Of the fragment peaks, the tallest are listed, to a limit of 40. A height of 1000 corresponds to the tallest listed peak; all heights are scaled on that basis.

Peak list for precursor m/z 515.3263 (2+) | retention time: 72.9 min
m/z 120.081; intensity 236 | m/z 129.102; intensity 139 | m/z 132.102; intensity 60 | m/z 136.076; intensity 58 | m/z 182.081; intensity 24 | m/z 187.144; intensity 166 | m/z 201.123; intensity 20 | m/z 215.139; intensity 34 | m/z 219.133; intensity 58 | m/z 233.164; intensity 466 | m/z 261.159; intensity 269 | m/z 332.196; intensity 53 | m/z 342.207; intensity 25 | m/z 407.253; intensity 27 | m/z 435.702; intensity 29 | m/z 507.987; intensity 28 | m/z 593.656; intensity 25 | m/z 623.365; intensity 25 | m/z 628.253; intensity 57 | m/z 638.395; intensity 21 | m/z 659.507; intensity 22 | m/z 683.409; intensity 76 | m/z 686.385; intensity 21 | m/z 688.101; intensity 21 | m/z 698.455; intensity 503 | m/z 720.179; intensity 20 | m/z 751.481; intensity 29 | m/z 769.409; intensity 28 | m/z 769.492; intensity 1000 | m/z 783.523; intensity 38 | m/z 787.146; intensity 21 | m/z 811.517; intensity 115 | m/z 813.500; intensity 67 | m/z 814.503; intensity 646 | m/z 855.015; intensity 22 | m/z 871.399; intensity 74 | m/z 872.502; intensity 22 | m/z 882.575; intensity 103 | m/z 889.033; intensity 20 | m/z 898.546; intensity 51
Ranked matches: {"FLAPRLLSL": 0.99}
Chemical formula: C50H84N12O11
Precursor error: -0.2 ppm
Matched intensity: 64%
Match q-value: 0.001
Protein match: Aldehyde dehydrogenase X, mitochondrial (ALDH1B1, P30837)
Position in protein: 4-12
Taxon: Homo sapiens
Precursor neutral mass: 1028.638 Da
Assignments:
m/z 120.081; intensity 236; ann immonium F | m/z 129.102; intensity 139; ann unknown | m/z 132.102; intensity 60; ann y1 | m/z 136.076; intensity 58; ann unknown | m/z 182.081; intensity 24; ann unknown | m/z 187.144; intensity 166; ann unknown | m/z 201.123; intensity 20; ann y2-H2O | m/z 215.139; intensity 34; ann unknown | m/z 219.133; intensity 58; ann y2 | m/z 233.164; intensity 466; ann a2 | m/z 261.159; intensity 269; ann b2 | m/z 332.196; intensity 53; ann b3 | m/z 342.207; intensity 25; ann unknown | m/z 407.253; intensity 27; ann unknown | m/z 435.702; intensity 29; ann unknown | m/z 507.987; intensity 28; ann unknown | m/z 593.656; intensity 25; ann unknown | m/z 623.365; intensity 25; ann unknown | m/z 628.253; intensity 57; ann unknown | m/z 638.395; intensity 21; ann unknown | m/z 659.507; intensity 22; ann unknown | m/z 683.409; intensity 76; ann unknown | m/z 686.385; intensity 21; ann unknown | m/z 688.101; intensity 21; ann unknown | m/z 698.455; intensity 503; ann y6 | m/z 720.179; intensity 20; ann unknown | m/z 751.481; intensity 29; ann y7-H2O | m/z 769.409; intensity 28; ann unknown | m/z 769.492; intensity 1000; ann y7 | m/z 783.523; intensity 38; ann a7 | m/z 787.146; intensity 21; ann unknown | m/z 811.517; intensity 115; ann b7 | m/z 813.500; intensity 67; ann unknown | m/z 814.503; intensity 646; ann unknown | m/z 855.015; intensity 22; ann unknown | m/z 871.399; intensity 74; ann unknown | m/z 872.502; intensity 22; ann unknown | m/z 882.575; intensity 103; ann y8 | m/z 889.033; intensity 20; ann unknown | m/z 898.546; intensity 51; ann b8

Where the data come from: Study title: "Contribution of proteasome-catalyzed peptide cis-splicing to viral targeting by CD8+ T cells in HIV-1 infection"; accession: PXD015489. The sample analysed here came from Homo sapiens. Sample conditions: strain: C8166; material: T cell line cells; treatment: uninfected; extract: HLA class I-bound peptides (W6/32 immunoprecipitation). Sample preparation did not include digestion with a protease. The mass spectrometer was Orbitrap Fusion Lumos.